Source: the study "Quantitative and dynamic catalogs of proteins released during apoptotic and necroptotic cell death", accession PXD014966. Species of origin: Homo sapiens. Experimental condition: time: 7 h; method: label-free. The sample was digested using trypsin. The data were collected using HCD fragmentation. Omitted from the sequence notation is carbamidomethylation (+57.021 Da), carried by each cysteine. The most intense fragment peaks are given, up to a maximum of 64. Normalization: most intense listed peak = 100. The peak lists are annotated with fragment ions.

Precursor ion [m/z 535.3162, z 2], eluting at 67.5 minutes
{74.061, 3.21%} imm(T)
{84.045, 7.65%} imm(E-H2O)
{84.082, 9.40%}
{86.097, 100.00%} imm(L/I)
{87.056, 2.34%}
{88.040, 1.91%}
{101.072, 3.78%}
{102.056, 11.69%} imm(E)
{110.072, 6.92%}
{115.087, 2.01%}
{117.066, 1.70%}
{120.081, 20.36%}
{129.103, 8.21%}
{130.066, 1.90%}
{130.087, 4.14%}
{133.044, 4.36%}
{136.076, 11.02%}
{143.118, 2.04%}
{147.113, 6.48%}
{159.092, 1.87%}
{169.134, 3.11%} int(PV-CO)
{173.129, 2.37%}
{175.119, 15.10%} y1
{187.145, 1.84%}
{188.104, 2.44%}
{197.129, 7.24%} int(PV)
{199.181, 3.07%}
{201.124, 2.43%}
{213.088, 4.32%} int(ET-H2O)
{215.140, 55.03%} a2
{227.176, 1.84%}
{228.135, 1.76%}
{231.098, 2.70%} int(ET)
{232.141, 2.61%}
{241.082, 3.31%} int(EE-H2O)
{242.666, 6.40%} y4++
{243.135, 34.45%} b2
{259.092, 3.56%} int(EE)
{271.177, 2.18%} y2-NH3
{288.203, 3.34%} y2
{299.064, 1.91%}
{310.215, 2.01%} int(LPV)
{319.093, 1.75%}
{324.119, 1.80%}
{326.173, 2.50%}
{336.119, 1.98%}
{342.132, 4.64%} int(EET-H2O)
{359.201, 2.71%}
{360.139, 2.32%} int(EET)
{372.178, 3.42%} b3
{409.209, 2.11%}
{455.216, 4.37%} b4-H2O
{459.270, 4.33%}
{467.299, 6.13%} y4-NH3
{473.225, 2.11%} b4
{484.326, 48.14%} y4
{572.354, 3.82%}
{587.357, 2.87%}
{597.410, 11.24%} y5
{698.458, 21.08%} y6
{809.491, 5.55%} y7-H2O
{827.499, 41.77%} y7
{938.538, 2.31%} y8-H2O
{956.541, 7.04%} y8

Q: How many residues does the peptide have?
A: Number of residues: 9.

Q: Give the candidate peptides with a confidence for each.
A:
- LEETLPVIR, 0.99